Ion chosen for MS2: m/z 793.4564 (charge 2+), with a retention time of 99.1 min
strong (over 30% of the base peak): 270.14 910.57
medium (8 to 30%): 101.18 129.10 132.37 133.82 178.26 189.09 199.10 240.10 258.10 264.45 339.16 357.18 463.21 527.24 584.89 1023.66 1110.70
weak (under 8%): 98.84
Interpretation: STVSTSIPILEITPK
Match confidence: strong
Mods: none
Calculated monoisotopic mass: 1584.8974 Da
Matched intensity: 56%
Backbone bonds with an ion: 4 of 14
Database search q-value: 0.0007
Precursor neutral mass: 1584.898 Da
Identified fragments:
y8: 910.57
b3-H2O: 270.14
b4-H2O: 357.18
y10: 1110.70
b2: 189.09
y9: 1023.66
y1-H2O: 129.10

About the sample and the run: Conditions of this sample: organism: Saccharomyces cerevisiae. Digested with trypsin. The fragments were produced by HCD.